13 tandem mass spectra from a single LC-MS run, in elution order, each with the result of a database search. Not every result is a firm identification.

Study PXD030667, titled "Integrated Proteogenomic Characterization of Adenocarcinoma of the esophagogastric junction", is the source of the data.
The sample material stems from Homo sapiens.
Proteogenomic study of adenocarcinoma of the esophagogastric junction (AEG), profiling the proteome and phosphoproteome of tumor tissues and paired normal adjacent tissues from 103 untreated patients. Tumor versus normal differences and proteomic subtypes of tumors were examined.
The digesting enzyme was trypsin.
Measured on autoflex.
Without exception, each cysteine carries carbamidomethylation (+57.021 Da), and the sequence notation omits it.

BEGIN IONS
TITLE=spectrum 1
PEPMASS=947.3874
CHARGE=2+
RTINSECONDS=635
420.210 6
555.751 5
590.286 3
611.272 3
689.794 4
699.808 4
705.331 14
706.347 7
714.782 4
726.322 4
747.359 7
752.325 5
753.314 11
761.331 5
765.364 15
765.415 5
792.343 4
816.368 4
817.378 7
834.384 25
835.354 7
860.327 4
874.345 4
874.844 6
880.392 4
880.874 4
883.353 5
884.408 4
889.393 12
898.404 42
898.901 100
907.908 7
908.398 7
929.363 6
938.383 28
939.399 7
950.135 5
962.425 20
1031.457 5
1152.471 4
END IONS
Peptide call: EQDRVHS(ph)PCPTSGSEK
Certainty: high
Modifications: phosphorylation on S7
Chemical formula: C72H117N24O32PS
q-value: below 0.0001
Protein: RNA-binding region-containing protein 3 (RNPC3, Q96LT9)
Protein positions: 102-117
Species: Homo sapiens
Measured neutral mass: 1892.760 Da
Order not shown by the fragments: E1-D3, R4-H6, P8-S12, G13-E15
Matched peaks: 420.210 is y4, 747.359 is b6-18, 752.325 is y13-18^2, 761.331 is y13^2, 765.364 is b6, 834.384 is b7-98, 874.345 is b15^2, 874.844 is b15^2+i, 898.404 is parent-98^2, 938.383 is parent-18^2, 962.425 is y9

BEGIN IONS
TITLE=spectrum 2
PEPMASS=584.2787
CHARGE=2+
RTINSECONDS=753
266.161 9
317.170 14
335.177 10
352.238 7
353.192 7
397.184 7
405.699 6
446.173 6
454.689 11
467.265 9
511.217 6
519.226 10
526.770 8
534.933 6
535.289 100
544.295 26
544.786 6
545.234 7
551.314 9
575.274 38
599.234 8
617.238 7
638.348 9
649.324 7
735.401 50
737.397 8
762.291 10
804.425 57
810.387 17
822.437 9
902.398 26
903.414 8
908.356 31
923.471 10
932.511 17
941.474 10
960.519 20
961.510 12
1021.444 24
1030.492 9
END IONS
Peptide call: HKS(ph)PSYQIK
Certainty: very high
Modifications: phosphorylation on S3
Chemical formula: C49H79N14O17P
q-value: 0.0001
Protein: Anaphase-promoting complex subunit 1 (ANAPC1, Q9H1A4)
Protein positions: 1345-1353
Species: Homo sapiens
Measured neutral mass: 1166.543 Da
Order not shown by the fragments: Y6-Q7
Matched peaks: 266.161 is b2, 335.177 is b3-98, 405.699 is b7-98^2, 446.173 is b7-17^2, 454.689 is b7^2, 535.289 is parent-98^2, 551.314 is y4, 575.274 is parent-18^2, 599.234 is b5-18, 617.238 is b5, 638.348 is y5, 735.401 is y6, 762.291 is b6-18, 804.425 is y7-98, 810.387 is b7-98, 902.398 is y7, 908.356 is b7, 923.471 is b8-98, 932.511 is y8-98, 1021.444 is b8, 1030.492 is y8

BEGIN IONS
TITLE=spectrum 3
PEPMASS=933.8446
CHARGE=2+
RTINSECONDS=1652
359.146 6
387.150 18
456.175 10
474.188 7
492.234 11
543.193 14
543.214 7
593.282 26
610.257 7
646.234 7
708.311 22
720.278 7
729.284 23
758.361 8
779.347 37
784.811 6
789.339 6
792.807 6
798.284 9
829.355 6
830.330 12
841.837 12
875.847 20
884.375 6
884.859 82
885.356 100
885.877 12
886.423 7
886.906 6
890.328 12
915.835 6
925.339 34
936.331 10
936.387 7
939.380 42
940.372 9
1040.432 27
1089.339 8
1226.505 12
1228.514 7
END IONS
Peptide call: SPSSDS(ph)WTCADTSTER
Certainty: moderate
Close rivals: SPSS(ph)DSWTCADTSTER - very low
Protein: ADP-ribosylation factor GTPase-activating protein 1 (ARFGAP1, Q8N6T3)
Protein positions: 343-358
Species: Homo sapiens
Measured neutral mass: 1865.675 Da
Matched peaks (top candidate): 387.150 is internal PSSD, 456.175 is b5-18, 474.188 is b5, 492.234 is y4, 593.282 is y5, 708.311 is y6, 729.284 is b7-98, 779.347 is y7, 792.807 is y14-98^2, 798.284 is y13^2, 830.330 is b8-98, 884.859 is parent-98^2, 885.356 is parent-98^2+i, 890.328 is y15^2, 925.339 is parent-17^2, 939.380 is y8, 1040.432 is y9, 1226.505 is y10

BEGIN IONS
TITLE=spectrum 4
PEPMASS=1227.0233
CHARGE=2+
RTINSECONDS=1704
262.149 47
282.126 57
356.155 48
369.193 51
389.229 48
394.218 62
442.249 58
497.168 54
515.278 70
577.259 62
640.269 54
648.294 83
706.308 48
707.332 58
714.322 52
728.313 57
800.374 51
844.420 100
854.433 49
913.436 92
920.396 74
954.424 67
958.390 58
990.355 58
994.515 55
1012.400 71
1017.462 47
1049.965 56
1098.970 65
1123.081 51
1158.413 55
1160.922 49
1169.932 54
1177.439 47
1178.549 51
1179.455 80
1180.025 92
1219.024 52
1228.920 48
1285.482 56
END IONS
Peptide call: DAAASASTPAQAPTSDS(ph)PVAEDASR
Certainty: low
Measured neutral mass: 2452.032 Da
Matched peaks: 262.149 is y2, 577.259 is y5, 648.294 is y6, 844.420 is y8, 913.436 is y9-98, 954.424 is b11-17

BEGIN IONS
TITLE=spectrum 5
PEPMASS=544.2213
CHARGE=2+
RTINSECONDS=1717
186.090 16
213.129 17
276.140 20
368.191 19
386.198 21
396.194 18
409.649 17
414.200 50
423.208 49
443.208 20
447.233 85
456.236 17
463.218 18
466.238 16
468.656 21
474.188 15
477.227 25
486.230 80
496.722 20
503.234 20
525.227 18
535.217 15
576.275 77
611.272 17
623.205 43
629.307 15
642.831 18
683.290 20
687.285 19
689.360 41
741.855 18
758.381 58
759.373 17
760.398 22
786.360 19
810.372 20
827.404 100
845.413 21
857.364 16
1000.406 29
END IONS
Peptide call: SGSS(ph)LEWNK
Certainty: high
Close rivals: SGS(ph)SLEWNK - very low
Modifications: phosphorylation on S4
Chemical formula: C43H67N12O19P
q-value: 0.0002
Protein: Protein TANC1 (TANC1, Q9C0D5)
Protein positions: 240-248
Species: Homo sapiens
Measured neutral mass: 1086.428 Da
Order not shown by the fragments: G2-S4, W7-K9
Matched peaks (top candidate): 414.200 is b5-98, 423.208 is y7-98^2, 447.233 is y3, 535.217 is parent-18^2, 576.275 is y4, 623.205 is b6-18, 689.360 is y5, 758.381 is y6-98, 845.413 is y7-98, 1000.406 is y8

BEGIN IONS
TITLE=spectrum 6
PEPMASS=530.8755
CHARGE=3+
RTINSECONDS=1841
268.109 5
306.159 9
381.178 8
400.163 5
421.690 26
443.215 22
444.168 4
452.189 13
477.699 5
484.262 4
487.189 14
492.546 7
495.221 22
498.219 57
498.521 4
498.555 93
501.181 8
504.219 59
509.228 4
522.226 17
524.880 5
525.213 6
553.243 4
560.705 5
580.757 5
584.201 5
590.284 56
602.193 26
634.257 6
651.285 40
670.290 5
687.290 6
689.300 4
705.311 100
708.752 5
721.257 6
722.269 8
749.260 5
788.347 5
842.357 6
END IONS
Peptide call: RYS(ph)DFHDFHMR
Certainty: very high
Modifications: phosphorylation on S3
Chemical formula: C67H92N21O21PS
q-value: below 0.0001
Protein: Sorting nexin-13 (SNX13, Q9Y5W8)
Protein positions: 612-622
Species: Homo sapiens
Measured neutral mass: 1589.605 Da
Order not shown by the fragments: R1-D4
Matched peaks: 306.159 is y2, 421.690 is y6^2, 443.215 is y3, 452.189 is b7-98^2, 495.221 is y7^2, 498.219 is parent-98^3, 498.555 is parent-98^3+i, 501.181 is b7^2, 504.219 is b4-98, 524.880 is parent-18^3, 525.213 is parent-18^3+i, 590.284 is y4, 602.193 is b4, 651.285 is b5-98, 705.311 is y5, 708.752 is b10^2, 749.260 is b5, 788.347 is b6-98, 842.357 is y6

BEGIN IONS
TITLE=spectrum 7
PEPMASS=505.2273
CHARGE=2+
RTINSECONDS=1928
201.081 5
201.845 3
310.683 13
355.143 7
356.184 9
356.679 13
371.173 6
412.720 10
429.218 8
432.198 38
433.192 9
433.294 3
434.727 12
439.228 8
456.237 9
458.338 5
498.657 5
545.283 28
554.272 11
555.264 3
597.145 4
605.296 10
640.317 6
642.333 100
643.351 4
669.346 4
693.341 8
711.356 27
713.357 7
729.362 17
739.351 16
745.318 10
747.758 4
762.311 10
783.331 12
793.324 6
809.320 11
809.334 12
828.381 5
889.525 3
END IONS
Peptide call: SLS(ph)PICPR
Certainty: very high
Modifications: phosphorylation on S3
Chemical formula: C39H69N12O15PS
Protein: Mitochondria-eating protein (SPATA18, Q8TC71)
Protein positions: 507-514
Species: Homo sapiens
Measured neutral mass: 1008.440 Da
Order not shown by the fragments: S1-L2, C6-R8
Matched peaks: 356.184 is y6-98^2, 371.173 is internal PIC, 412.720 is y7-98^2, 432.198 is y3, 456.237 is parent-98^2, 545.283 is y4, 640.317 is b6-98, 642.333 is y5, 711.356 is y6-98, 809.334 is y6

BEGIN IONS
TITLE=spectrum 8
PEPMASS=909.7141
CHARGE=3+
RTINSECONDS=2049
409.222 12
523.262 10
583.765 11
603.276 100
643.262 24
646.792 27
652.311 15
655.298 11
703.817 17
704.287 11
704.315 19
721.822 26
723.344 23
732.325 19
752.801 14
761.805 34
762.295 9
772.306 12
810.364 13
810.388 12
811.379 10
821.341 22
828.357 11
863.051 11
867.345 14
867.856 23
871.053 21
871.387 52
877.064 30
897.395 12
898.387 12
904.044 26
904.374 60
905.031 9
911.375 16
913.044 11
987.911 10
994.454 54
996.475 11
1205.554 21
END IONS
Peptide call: S(ph)VCGHLENTSVGNSPNPSSAENSFR
Certainty: moderate
Close rivals: SVCGHLENTS(ph)VGNSPNPSSAENSFR - very low; SVCGHLENT(ph)SVGNSPNPSSAENSFR - very low
Protein: GRAM domain-containing protein 2B (GRAMD2B, Q96HH9)
Protein positions: 212-236
Species: Homo sapiens
Measured neutral mass: 2726.120 Da
Matched peaks (top candidate): 409.222 is y3, 523.262 is y4, 583.765 is b11-98^2, 603.276 is y11^2, 646.792 is y12^2, 652.311 is y5, 703.817 is y13^2, 704.315 is y13^2+i, 723.344 is y6, 732.325 is y14^2, 752.801 is b14-18^2, 761.805 is b14^2, 810.364 is y7, 867.345 is b16^2, 877.064 is parent-98^3, 897.395 is y8, 904.044 is parent-17^3, 904.374 is parent-17^3+i, 994.454 is y9, 1205.554 is y11

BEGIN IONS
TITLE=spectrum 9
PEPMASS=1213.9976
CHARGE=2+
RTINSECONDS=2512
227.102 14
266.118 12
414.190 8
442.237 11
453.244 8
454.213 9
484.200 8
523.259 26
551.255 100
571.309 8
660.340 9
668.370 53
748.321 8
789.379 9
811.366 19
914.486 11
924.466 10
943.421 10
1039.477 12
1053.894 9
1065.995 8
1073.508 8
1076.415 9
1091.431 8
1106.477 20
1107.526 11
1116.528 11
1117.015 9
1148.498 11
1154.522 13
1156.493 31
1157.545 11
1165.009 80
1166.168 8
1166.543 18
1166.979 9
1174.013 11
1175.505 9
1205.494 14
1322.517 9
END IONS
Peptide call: HQDGLPYIDDS(ph)PSSS(ph)PHLSSK
Certainty: moderate
Close rivals: HQDGLPYIDDS(ph)PS(ph)SSPHLSSK - very low; HQDGLPYIDDS(ph)PSS(ph)SPHLSSK - very low
Protein: Breakpoint cluster region protein (BCR, P11274)
Protein positions: 449-469
Species: Homo sapiens
Measured neutral mass: 2425.981 Da
Matched peaks (top candidate): 266.118 is b2, 523.259 is a5, 551.255 is b5, 571.309 is y5, 668.370 is y6, 811.366 is b7, 924.466 is b8, 1039.477 is b9, 1053.894 is b18^2, 1106.477 is y10, 1154.522 is b10, 1165.009 is parent-98^2, 1175.505 is y11-98, 1205.494 is parent-17^2

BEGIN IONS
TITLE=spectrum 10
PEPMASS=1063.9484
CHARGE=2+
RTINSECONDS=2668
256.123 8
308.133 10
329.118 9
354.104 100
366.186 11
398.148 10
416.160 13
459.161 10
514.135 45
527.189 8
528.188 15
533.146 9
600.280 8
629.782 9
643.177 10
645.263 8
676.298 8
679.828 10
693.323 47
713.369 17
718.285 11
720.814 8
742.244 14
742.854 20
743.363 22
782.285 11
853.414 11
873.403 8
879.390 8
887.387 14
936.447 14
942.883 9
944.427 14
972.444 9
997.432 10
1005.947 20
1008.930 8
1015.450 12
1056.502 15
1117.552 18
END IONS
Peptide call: HPHDIIDDINSGAVECPAS(ph)
Certainty: high
Modifications: phosphorylation on S19
Chemical formula: C85H132N25O35PS
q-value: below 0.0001
Protein: Large ribosomal subunit protein uL11 (RPL12, P30050)
Protein positions: 147-165
Species: Homo sapiens
Measured neutral mass: 2125.882 Da
Order not shown by the fragments: H1-I5, D7-I9, N10-A13, P17-S19
Matched peaks: 354.104 is y3, 416.160 is y4-98, 514.135 is y4, 600.280 is b5, 643.177 is y5, 693.323 is b13^2, 713.369 is b6, 742.244 is y6, 742.854 is b14^2, 887.387 is b16^2, 1056.502 is b9

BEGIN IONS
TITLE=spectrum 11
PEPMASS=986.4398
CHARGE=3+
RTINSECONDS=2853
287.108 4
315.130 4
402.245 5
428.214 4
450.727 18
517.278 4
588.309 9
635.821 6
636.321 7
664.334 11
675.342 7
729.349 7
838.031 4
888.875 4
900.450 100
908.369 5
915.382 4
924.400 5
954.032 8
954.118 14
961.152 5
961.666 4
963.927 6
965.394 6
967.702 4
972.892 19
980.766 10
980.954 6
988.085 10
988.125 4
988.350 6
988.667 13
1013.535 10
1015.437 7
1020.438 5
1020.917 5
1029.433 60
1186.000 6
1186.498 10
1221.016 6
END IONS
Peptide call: GEY(ph)QESLRSLEEEGQELPQSADVQR
Certainty: very low
Close rivals: GEYQESLRS(ph)LEEEGQELPQSADVQR - very low; GEYQES(ph)LRSLEEEGQELPQSADVQR - very low
Protein: Nestin (NES, P48681)
Protein positions: 926-950
Species: Homo sapiens
Measured neutral mass: 2956.298 Da
Matched peaks (top candidate): 315.130 is internal EGQ, 402.245 is y3, 428.214 is internal GQEL, 450.727 is y8^2, 517.278 is y4, 588.309 is y5, 635.821 is y11^2, 636.321 is y11^2+i, 664.334 is y12^2, 675.342 is y6, 900.450 is y8, 908.369 is b15^2, 972.892 is b16^2, 980.766 is parent-17^3, 1013.535 is y9, 1020.438 is b17-18^2, 1020.917 is b17-17^2, 1029.433 is b17^2, 1221.016 is b21^2

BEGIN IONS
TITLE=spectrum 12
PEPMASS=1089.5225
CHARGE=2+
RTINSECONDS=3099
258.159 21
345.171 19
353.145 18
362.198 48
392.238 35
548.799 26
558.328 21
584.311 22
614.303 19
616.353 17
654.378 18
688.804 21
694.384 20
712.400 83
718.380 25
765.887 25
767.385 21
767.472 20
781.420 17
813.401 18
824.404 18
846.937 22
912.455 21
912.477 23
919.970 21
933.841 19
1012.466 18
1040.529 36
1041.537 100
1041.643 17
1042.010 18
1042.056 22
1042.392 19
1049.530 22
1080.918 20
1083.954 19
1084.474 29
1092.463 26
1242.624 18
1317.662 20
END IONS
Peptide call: TRPWLQELSMGS(ph)PGPVTNK
Certainty: high
Modifications: phosphorylation on S12
Chemical formula: C92H149N26O31PS
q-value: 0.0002
Protein: AP-4 complex accessory subunit Tepsin (TEPSIN, Q96N21)
Protein positions: 322-340
Species: Homo sapiens
Measured neutral mass: 2177.030 Da
Order not shown by the fragments: T1-R2, P3-L5, Q6-M10, G11-S12, P13-G14, P15-V16, T17-K19
Matched peaks: 258.159 is b2, 345.171 is y3-17, 362.198 is y3, 558.328 is y5, 654.378 is b5, 694.384 is y7-18, 712.400 is y7, 781.420 is y8-98, 1040.529 is parent-98^2, 1242.624 is b10

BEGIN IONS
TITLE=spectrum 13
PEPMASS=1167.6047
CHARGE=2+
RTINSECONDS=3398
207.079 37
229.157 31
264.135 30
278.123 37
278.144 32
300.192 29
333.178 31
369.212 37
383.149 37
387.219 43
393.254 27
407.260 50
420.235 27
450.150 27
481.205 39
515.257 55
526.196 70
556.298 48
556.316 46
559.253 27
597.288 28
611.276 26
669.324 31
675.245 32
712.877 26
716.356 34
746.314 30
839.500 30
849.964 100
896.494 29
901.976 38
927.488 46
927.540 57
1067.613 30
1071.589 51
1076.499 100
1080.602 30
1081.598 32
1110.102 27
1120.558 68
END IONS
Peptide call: T(ph)PDSPPTPAPLLLDLGIPVGQR
Certainty: low
Close rivals: TPDS(ph)PPTPAPLLLDLGIPVGQR - very low
Measured neutral mass: 2333.195 Da
Matched peaks (top candidate): 556.316 is y5, 839.500 is y8, 927.540 is y18^2, 1067.613 is y10